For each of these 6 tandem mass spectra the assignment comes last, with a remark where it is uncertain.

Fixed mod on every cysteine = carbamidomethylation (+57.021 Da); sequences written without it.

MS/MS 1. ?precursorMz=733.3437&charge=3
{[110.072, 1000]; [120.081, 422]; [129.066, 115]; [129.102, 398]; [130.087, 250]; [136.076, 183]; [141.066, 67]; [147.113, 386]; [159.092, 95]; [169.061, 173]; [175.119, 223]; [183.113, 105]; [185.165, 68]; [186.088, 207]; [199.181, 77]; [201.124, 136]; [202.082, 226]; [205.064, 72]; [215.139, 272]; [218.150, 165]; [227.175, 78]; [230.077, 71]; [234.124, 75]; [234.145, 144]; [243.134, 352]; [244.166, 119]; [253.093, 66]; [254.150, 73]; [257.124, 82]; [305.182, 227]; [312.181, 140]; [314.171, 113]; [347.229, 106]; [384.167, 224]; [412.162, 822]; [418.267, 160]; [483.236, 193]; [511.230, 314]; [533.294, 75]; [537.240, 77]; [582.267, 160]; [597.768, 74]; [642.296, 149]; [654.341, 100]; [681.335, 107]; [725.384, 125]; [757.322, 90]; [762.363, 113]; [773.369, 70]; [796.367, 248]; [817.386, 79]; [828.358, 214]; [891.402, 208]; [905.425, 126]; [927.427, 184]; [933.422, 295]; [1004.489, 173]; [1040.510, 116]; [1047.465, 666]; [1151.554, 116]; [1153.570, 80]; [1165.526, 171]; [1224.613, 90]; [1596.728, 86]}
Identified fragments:
110.072  immonium H
120.081  immonium F
129.102  y1-18
130.087  y1-17
136.076  immonium Y
147.113  y1
201.124  y2-17
202.082  internal ND-28
215.139  internal LE-28
218.150  y2
230.077  internal ND
243.134  internal LE
253.093  internal DH
305.182  y3
384.167  a3
412.162  b3
418.267  y4
483.236  a4
511.230  b4
533.294  y5
582.267  b5
597.768  b10^2+
681.335  b6
762.363  y7
796.367  b7
891.402  y8
905.425  a8
933.422  b8
1004.489  y9
1047.465  b9
1151.554  y10
Best hit: (pyro)-QYHVAVDHNFLENDDLSAK (very high, 99%)
Molecular formula: C97H140N26O33
Neutral mass: 2197.009 Da

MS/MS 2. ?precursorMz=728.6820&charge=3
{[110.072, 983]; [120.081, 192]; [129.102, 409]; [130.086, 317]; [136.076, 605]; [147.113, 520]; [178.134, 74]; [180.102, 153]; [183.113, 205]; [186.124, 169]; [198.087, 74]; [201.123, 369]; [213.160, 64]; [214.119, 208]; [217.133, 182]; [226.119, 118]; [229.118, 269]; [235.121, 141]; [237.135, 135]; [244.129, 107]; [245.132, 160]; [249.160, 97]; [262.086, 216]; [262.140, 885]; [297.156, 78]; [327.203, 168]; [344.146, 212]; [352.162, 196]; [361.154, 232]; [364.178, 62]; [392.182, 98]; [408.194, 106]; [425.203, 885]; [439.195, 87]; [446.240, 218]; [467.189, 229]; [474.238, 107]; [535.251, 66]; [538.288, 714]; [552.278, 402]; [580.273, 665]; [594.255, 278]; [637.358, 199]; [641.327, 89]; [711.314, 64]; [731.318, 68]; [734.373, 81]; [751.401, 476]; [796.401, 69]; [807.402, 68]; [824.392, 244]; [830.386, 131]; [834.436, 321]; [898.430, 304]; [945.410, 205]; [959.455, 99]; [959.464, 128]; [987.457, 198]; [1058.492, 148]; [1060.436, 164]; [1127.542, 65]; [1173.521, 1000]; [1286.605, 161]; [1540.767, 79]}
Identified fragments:
110.072  immonium H
120.081  immonium F
129.102  y1-18
130.086  y1-17
136.076  immonium Y
147.113  y1
186.124  internal NV-28
201.123  a2
213.160  internal VL
214.119  internal NV
229.118  b2
237.135  internal VH
244.129  y2-18
262.086  internal M(ox)N
262.140  y2
327.203  internal NVL
344.146  b3
352.162  internal DVH
361.154  internal M(ox)NV
392.182  internal LYD
408.194  internal PFY
425.203  y3
467.189  internal DDVH
474.238  internal LM(ox)NV
538.288  y4
552.278  a5
580.273  b5
594.255  internal PFYAD
637.358  y5
734.373  y6-17
751.401  y6
796.401  a7
824.392  b7
834.436  y7-64
898.430  y7
959.464  a8
987.457  b8
1058.492  b9
1173.521  b10
1286.605  b11
1540.767  y13-64
Best hit: LDDVHPFYADLM(ox)NVLYDK (very high, 99%)
Molecular formula: C100H146N22O31S
Neutral mass: 2183.024 Da

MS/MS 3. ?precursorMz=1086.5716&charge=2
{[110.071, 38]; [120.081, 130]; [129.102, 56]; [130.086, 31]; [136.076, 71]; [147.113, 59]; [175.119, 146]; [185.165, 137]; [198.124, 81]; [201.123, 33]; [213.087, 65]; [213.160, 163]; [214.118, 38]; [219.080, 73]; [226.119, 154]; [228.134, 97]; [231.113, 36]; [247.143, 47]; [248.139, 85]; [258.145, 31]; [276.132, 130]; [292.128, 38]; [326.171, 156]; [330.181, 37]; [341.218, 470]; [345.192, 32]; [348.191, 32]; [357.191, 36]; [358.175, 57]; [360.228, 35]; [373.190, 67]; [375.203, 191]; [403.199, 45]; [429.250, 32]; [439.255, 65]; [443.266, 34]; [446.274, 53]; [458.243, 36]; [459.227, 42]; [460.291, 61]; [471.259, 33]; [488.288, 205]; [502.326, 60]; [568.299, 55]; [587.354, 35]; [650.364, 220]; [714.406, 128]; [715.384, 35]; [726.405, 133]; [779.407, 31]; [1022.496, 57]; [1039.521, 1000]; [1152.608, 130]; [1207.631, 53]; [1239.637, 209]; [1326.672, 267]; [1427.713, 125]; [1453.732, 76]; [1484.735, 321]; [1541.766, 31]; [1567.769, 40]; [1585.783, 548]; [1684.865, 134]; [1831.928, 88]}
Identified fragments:
120.081  immonium F
136.076  immonium Y
175.119  y1
185.165  a2
201.123  internal VT
213.160  b2
228.134  internal VQ
247.143  internal FV
248.139  internal QF-28
258.145  internal VTG
276.132  internal QF
292.128  internal GFS
330.181  internal FVT-18
341.218  b3
348.191  internal FVT
375.203  internal VQF
429.250  y4-17
446.274  y4
460.291  a4
471.259  b4-17
488.288  b4
568.299  y10-17^2+
587.354  b5
650.364  y6
779.407  y7
1022.496  y9-17
1039.521  y9
1152.608  y10
1239.637  y11
1326.672  y12
1427.713  y13
1484.735  y14
1567.769  y15-18
1585.783  y15
1684.865  y16
1831.928  y17
Best hit: LVQFVTGTSSIPYEGFSALR (very high, 99%)
Molecular formula: C100H154N24O30
Neutral mass: 2171.129 Da

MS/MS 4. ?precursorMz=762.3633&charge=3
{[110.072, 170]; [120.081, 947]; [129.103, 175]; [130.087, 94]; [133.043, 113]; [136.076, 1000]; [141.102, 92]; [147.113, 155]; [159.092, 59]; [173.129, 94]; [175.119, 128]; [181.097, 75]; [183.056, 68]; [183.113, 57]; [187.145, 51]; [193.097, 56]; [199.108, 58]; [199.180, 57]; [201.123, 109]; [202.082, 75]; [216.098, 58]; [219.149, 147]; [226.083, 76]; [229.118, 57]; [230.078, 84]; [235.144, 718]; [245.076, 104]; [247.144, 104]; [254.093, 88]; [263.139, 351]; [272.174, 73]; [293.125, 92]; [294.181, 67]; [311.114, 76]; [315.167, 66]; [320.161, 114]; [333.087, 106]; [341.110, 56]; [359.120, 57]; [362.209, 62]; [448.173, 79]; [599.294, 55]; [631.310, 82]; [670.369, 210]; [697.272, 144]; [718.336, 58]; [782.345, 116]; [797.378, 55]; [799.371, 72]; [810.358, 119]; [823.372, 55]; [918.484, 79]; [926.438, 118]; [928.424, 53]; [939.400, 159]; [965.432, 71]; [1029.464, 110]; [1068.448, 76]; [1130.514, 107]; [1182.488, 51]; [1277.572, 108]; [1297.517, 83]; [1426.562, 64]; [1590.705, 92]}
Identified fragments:
110.072  immonium H
129.103  y1-18
130.087  y1-17
136.076  immonium Y
147.113  y1
235.144  a2
263.139  b2
315.167  internal LSN
320.161  internal VGY
362.209  b3
718.336  y7-64
782.345  y7
1590.705  y14
Best hit: YVVGYLSNLLDEHGTM(ox)DNTK (high, 90%)
Molecular formula: C99H153N25O35S
Neutral mass: 2284.068 Da

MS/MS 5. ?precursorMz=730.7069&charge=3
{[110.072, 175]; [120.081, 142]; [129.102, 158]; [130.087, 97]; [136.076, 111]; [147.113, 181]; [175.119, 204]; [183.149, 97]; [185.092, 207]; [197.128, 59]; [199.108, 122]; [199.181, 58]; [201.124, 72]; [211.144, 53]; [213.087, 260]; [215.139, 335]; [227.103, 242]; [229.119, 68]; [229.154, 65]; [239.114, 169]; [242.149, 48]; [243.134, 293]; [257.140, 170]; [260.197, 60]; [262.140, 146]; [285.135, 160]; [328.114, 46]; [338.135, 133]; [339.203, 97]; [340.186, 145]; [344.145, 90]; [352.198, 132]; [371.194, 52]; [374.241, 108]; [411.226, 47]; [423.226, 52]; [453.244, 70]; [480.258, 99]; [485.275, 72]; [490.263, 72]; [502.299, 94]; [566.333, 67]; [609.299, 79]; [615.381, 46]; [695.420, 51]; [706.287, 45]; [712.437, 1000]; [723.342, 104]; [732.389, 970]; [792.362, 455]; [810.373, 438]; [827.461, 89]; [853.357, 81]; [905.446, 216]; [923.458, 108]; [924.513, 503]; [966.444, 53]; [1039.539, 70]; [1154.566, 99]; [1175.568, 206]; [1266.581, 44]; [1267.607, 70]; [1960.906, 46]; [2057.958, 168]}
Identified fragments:
110.072  immonium H
129.102  y1-18
130.087  y1-17
147.113  y1
183.149  internal PL-28
185.092  internal DP-28
201.124  internal SL
211.144  internal PL
213.087  internal DP
229.119  internal LD
239.114  b2
242.149  internal LQ
260.197  y2
328.114  internal DDP
339.203  internal PLQ
344.145  internal LDD
352.198  b3
371.194  internal LQE
374.241  y3
423.226  internal PDPL
453.244  internal PLQN
480.258  b4
485.275  y4-17
502.299  y4
566.333  internal PLQNL
609.299  b5
615.381  y5
712.437  y6
723.342  b6
792.362  b7-18
810.373  b7
827.461  y7
905.446  b8-18
923.458  b8
924.513  y8
1039.539  y9
1154.566  y10
Best hit: THLQENSLLDDPDPLQNLK (very high, 99%)
Molecular formula: C94H152N26O34
Taxon: Spodoptera frugiperda
Neutral mass: 2189.099 Da

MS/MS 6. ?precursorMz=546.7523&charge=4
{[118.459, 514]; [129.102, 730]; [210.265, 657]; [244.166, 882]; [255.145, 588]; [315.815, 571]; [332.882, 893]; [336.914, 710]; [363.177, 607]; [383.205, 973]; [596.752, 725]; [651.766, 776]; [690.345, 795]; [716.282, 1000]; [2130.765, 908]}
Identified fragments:
129.102  y1-18
244.166  y4^2+
Best hit: KMCSENDAYSKMDHLINK (low, 60%); alternatively anything else (low, 40%)
Neutral mass: 2182.980 Da

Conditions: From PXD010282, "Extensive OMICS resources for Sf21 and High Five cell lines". Organisms in this study: Spodoptera frugiperda and Trichoplusia ni. Proteins were proteolysed with trypsin. The peak lists were processed by MaxQuant, which moves fragments of known charge to their 1+ m/z.